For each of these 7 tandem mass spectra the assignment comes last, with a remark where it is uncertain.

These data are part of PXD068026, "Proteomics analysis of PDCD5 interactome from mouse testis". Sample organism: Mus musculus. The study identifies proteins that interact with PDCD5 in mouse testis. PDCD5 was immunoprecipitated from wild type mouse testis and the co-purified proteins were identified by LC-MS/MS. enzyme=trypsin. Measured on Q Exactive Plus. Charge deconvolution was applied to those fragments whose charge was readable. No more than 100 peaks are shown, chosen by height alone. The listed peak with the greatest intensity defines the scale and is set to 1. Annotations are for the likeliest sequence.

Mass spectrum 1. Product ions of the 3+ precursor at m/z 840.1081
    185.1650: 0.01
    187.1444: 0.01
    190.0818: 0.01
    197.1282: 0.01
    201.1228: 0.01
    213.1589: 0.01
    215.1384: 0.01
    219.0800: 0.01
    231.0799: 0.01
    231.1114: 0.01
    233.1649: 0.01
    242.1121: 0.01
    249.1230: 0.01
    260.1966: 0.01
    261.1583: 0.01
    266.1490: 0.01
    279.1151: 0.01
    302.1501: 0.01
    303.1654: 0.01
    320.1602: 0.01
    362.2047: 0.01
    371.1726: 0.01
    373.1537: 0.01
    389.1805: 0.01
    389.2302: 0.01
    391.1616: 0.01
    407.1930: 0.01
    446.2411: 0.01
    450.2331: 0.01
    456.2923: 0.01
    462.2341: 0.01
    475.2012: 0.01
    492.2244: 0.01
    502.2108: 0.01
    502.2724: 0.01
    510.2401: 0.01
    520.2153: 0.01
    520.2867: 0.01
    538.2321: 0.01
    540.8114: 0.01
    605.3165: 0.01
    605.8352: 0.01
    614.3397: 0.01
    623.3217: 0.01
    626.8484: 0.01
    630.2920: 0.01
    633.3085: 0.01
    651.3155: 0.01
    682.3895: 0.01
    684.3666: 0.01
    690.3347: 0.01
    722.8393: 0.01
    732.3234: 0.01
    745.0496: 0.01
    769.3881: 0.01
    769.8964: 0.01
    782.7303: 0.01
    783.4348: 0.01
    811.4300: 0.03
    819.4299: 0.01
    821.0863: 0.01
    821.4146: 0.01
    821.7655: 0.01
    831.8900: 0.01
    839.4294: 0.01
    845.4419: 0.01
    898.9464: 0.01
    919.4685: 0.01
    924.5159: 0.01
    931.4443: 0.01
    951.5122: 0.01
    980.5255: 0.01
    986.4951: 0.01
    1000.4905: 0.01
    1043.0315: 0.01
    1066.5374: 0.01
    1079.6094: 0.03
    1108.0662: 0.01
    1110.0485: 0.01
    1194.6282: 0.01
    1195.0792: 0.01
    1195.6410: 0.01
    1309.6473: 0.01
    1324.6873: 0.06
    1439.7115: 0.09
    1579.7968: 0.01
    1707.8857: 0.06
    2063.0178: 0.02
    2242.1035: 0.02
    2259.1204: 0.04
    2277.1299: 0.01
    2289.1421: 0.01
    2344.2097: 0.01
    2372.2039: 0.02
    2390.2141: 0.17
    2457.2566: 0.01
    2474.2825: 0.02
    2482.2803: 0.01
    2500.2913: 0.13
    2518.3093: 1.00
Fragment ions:
- 260.1966: y2
- 1079.6094: y11
- 1194.6282: y12
- 1707.8857: y16
- 2063.0178: y19
- 769.3881: y21 3+
- 213.1589: b2
- 456.2923: b4
- 682.3895: b6
- 811.4300: b7
- 924.5159: b8
- 540.8114: b9 2+
- 1324.6873: b11
- 1439.7115: b12
- 2259.1204: b21
- 2372.2039: b22
- 845.4419: y16-H2O 2+
- 2289.1421: y21-NH3
- 2242.1035: b21-NH3
- 185.1650: a2
- 783.4348: a7
- 2344.2097: a22
- 2518.3093: precursor
- 1195.6410: y12 13C
Hits:
1. IVSRPEELREDDVGTGAGLLEIK with a sodium ion in place of a proton (+21.982 Da) (unlocalised) | toss-up, 40%
2. other | toss-up, 60%

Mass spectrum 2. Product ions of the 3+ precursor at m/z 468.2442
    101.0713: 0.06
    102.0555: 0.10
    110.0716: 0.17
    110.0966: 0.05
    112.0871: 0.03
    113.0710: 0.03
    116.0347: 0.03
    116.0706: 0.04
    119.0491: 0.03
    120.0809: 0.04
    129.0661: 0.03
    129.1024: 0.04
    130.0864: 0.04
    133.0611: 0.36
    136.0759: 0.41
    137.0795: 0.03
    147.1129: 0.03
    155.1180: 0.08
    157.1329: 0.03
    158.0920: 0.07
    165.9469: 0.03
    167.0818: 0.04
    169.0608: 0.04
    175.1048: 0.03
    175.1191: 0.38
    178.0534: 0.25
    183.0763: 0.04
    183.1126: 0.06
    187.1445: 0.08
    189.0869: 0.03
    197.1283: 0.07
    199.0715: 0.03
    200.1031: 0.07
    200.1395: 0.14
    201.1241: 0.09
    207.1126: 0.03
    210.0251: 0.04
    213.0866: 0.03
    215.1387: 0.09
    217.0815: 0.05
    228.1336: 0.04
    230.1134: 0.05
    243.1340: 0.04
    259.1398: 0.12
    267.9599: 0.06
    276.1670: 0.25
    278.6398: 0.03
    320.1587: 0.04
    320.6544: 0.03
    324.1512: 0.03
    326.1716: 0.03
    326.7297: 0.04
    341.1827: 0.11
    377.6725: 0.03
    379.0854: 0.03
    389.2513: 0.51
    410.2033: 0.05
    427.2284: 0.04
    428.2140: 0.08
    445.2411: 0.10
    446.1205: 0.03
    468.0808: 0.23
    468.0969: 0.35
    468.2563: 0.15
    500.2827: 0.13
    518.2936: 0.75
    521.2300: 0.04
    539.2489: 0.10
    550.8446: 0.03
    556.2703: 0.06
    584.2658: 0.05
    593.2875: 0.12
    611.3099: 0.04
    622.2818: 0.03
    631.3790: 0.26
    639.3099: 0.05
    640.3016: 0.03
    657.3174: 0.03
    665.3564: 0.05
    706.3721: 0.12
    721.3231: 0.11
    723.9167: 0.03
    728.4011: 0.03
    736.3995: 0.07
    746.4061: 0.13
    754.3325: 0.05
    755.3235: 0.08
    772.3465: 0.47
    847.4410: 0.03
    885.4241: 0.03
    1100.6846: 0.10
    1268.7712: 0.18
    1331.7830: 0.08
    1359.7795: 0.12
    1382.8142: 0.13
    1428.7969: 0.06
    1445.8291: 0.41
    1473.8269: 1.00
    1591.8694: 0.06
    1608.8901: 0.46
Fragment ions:
- 175.1191: y1
- 276.1670: y2
- 389.2513: y3
- 518.2936: y4
- 631.3790: y5
- 746.4061: y6
- 155.1180: b1
- 341.1827: b3
- 428.2140: b4
- 556.2703: b5
- 278.6398: b5 2+
- 657.3174: b6
- 772.3465: b7
- 885.4241: b8
- 158.0920: y1-NH3
- 259.1398: y2-NH3
- 500.2827: y4-H2O
- 728.4011: y6-H2O
- 410.2033: b4-H2O
- 539.2489: b5-NH3
- 639.3099: b6-H2O
- 320.1587: b6-H2O 2+
- 320.6544: b6-NH3 2+
- 754.3325: b7-H2O
- 755.3235: b7-NH3
- 377.6725: b7-H2O 2+
- 101.0713: immonium Q
- 102.0555: immonium E
- 112.0871: immonium R-NH3
Hits:
1. (+26)-KGESQTDIEITR | very likely, 85%
2. other | long shot, 15%
PTMs: an acetaldehyde adduct on the N-terminus | Matched intensity: 37% | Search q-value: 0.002 | From protein: T-complex protein 1 subunit gamma (Cct3, P80318) | Order not fixed by the main ion series: G2-E3

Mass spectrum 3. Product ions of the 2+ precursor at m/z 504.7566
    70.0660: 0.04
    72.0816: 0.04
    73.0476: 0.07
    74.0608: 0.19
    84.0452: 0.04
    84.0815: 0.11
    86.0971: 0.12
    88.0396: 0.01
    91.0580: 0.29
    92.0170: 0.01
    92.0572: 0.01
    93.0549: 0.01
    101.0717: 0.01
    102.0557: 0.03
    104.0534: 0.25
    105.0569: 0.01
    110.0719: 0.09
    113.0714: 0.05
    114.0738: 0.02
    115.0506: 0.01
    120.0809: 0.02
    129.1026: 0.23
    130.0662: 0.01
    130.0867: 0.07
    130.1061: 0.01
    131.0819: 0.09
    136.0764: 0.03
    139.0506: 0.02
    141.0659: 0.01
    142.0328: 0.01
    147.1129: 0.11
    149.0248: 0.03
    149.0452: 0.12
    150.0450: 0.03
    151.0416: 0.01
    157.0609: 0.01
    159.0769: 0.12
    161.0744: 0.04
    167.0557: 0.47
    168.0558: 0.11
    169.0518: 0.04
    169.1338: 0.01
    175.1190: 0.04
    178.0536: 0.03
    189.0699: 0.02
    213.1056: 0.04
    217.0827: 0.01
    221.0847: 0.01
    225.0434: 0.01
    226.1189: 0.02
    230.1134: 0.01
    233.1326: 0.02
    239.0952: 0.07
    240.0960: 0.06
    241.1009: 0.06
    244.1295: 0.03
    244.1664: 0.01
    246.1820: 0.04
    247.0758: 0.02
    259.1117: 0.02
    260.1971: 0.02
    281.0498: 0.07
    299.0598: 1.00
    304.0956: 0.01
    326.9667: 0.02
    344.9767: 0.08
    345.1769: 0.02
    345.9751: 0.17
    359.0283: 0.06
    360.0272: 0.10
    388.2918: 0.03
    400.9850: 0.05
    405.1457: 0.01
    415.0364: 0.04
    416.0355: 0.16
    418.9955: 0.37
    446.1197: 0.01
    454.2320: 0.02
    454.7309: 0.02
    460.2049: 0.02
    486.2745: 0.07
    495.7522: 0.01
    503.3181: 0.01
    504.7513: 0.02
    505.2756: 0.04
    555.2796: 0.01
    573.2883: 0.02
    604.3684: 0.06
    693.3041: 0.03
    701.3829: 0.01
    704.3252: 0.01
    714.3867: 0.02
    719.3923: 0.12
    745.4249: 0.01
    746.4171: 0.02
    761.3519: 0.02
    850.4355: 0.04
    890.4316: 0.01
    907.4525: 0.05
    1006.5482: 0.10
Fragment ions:
- 147.1129: y1
- 260.1971: y2
- 388.2918: y3
- 604.3684: y5
- 719.3923: y6
- 850.4355: y7
- 907.4525: y8
- 454.2320: y8 2+
- 159.0769: b2
- 405.1457: b4
- 129.1026: y1-H2O
- 130.0867: y1-NH3
- 701.3829: y6-H2O
- 890.4316: y8-NH3
- 141.0659: b2-H2O
- 74.0608: a1
- 131.0819: a2
- 495.7522: precursor-H2O 2+
- 304.0956: internal GMD
- 345.1769: internal TDK
- 460.2049: internal DTDK
- 84.0815: immonium K-NH3
- 86.0971: immonium L/I
- 88.0396: immonium D
- 104.0534: immonium M
- 105.0569: immonium M 13C
- 130.1061: y1-H2O 13C
- 454.7309: y8 2+ 13C
Hits:
1. TGMDTDKIK | very likely, 95%
PTMs: none | Matched intensity: 28% | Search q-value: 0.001 | From protein: T-complex protein 1 subunit beta (Cct2, P80314) | Order not fixed by the main ion series: T5-D6

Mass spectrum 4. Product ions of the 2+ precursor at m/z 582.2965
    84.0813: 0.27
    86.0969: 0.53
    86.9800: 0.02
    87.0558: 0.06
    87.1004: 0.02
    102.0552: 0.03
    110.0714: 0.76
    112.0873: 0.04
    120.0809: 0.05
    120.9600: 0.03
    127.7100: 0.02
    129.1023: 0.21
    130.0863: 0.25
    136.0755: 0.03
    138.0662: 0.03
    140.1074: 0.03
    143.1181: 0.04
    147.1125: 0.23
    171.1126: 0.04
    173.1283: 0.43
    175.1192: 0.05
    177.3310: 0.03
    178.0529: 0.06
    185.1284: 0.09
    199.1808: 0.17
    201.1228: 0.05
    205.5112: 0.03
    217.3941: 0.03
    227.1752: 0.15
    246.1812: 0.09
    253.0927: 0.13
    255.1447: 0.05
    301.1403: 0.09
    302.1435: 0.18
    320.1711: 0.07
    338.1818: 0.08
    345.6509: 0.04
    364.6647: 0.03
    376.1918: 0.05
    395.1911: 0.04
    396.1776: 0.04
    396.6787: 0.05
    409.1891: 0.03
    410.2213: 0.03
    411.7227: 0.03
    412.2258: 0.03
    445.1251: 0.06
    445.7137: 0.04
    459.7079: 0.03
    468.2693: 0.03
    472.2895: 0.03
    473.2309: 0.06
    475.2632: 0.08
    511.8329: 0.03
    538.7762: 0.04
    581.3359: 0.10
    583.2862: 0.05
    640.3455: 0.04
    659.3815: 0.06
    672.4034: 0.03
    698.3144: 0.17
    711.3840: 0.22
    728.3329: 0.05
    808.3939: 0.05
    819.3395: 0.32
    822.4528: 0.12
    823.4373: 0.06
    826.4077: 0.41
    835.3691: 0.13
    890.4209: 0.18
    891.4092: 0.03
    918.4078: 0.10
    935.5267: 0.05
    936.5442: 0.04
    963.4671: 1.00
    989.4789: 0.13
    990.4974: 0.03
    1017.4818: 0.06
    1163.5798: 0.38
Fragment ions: -
Hits: not identified

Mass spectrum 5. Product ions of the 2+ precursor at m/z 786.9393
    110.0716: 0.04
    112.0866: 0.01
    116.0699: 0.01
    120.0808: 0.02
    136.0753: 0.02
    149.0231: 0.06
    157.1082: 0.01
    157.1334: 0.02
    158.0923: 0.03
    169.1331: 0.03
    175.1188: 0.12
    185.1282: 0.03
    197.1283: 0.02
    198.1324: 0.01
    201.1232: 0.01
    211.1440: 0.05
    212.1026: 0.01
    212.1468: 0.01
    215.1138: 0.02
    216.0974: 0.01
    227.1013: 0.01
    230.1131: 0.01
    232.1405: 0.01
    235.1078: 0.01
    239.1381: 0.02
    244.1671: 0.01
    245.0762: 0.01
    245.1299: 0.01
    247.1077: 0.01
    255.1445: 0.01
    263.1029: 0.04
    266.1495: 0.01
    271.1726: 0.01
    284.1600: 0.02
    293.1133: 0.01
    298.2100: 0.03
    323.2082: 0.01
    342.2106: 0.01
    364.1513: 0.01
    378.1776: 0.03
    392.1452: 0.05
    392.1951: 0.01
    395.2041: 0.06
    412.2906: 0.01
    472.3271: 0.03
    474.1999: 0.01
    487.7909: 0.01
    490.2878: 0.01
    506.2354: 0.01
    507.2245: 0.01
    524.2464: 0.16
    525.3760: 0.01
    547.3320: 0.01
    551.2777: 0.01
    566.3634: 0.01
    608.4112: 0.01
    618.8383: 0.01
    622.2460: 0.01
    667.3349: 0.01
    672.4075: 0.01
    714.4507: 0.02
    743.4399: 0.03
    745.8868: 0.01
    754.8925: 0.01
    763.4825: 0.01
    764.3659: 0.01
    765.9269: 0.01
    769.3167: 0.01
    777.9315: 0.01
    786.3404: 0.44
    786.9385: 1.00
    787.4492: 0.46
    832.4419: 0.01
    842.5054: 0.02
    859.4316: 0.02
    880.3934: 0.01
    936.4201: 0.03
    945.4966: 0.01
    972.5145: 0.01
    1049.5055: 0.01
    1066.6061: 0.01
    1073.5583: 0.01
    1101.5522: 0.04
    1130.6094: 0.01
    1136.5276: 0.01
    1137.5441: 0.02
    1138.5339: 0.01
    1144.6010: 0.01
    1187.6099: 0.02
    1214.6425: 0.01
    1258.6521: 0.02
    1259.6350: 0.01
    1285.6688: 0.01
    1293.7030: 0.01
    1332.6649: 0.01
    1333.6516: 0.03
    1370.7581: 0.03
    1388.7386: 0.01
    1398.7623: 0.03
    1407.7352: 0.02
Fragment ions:
- 175.1188: y1
- 472.3271: y4
- 714.4507: y6
- 1388.7386: y14
- 185.1282: b2
- 298.2100: b3
- 859.4316: b10
- 972.5145: b11
- 1101.5522: b12
- 1214.6425: b13
- 1285.6688: b14
- 1398.7623: b15
- 157.1082: y1-H2O
- 158.0923: y1-NH3
- 271.1726: y2-NH3
- 342.2106: y3-NH3
- 945.4966: y8-NH3
- 1073.5583: y10-NH3
- 1187.6099: y12-NH3
- 1258.6521: y13-NH3
- 1370.7581: y14-H2O
- 157.1334: a2
- 777.9315: precursor-H2O 2+
- 786.9385: precursor 2+
- 112.0866: immonium R-NH3
Hits:
1. ALIAGGGAPEIELALR with a sodium ion in place of a proton (+21.982 Da) (unlocalised) | very likely, 90%
From protein: T-complex protein 1 subunit delta (Cct4, P80315)

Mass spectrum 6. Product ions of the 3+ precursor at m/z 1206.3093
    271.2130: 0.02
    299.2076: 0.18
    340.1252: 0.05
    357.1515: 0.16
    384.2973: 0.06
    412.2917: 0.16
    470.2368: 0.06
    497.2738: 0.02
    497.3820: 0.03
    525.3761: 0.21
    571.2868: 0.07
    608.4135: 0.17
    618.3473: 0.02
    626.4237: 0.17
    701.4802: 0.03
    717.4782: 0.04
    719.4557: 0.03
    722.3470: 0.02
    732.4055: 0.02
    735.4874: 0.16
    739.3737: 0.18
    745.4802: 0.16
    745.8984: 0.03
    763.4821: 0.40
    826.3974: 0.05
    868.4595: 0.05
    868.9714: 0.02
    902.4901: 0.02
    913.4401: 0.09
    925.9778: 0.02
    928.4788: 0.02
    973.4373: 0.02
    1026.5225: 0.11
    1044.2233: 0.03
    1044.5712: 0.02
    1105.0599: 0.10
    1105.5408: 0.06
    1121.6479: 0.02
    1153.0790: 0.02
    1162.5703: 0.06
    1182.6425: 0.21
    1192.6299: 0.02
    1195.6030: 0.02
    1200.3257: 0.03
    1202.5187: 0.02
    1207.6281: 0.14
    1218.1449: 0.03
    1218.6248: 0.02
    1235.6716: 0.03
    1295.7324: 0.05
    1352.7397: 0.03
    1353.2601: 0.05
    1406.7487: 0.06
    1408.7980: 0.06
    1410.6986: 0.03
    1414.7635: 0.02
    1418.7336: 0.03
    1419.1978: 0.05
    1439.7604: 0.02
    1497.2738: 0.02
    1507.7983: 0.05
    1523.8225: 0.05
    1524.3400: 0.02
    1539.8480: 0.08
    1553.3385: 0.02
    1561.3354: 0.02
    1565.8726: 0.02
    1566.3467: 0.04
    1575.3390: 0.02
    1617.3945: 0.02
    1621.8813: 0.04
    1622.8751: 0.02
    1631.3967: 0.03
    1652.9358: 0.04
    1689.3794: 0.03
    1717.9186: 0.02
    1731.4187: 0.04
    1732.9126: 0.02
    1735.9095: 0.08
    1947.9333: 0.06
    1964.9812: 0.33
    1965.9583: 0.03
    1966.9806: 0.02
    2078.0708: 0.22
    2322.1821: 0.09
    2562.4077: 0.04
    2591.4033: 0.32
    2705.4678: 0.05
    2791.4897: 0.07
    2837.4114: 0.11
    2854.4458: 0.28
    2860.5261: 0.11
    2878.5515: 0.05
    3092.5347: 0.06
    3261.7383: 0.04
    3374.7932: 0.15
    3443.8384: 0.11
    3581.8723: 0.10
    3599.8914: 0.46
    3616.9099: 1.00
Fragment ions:
- 719.4557: y6
- 1735.9095: b31 2+
- 1621.8813: y29-H2O 2+
- 1497.2738: b27-H2O 2+
- 1200.3257: precursor-H2O 3+
- 3616.9099: precursor
Hits:
1. LDQLLDMPAAGLAVQLRHAWNPEDRSLNVFVK | long shot, 20%
2. RPNVELC(cam)RDVPQFRLVNEVFTIDDTLQTLK with an M+1 precursor | long shot, 15%
3. other | likely, 65%

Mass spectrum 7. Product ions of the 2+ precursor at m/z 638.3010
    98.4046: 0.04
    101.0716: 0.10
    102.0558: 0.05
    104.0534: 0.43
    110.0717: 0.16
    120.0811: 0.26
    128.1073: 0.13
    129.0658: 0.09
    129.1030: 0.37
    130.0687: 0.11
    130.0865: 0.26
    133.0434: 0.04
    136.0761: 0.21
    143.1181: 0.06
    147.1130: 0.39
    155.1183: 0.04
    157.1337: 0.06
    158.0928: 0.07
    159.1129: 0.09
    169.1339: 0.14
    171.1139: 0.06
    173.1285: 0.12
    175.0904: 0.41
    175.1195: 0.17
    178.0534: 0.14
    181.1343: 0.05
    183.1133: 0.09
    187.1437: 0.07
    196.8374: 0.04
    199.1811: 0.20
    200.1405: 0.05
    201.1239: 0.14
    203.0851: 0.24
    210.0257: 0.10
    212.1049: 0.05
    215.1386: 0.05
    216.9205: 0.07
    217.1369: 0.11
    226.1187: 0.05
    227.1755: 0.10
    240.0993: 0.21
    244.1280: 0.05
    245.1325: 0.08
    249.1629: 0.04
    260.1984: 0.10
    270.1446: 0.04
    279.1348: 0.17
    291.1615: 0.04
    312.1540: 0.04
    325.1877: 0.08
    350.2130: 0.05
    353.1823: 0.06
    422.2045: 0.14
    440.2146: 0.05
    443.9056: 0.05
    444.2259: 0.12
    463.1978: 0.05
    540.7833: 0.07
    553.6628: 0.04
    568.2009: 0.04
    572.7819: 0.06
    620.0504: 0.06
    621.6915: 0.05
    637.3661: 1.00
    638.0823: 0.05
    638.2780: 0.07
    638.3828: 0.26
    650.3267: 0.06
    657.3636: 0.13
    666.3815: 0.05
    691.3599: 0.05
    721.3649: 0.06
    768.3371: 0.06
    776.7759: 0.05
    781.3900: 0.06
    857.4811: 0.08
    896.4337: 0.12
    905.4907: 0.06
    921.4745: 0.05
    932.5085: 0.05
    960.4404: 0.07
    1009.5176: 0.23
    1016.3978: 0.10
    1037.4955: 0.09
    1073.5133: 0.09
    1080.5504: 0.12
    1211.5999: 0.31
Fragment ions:
- 147.1130: y1
- 260.1984: y2
- 960.4404: y8
- 1073.5133: y9
- 572.7819: y10 2+
- 203.0851: b2
- 568.2009: b5
- 1016.3978: b9
- 129.1030: y1-H2O
- 130.0865: y1-NH3
- 691.3599: y6-NH3
- 896.4337: y8-CH4SO
- 1009.5176: y9-CH4SO
- 1080.5504: y10-CH4SO
- 540.7833: y10-CH4SO 2+
- 175.0904: a2
- 104.0534: immonium M
Hits:
1. MALDDM(ox)ISTLK with a sodium ion in place of a proton (+21.982 Da); the site is not settled | very likely, 90%
From protein: T-complex protein 1 subunit gamma (Cct3, P80318)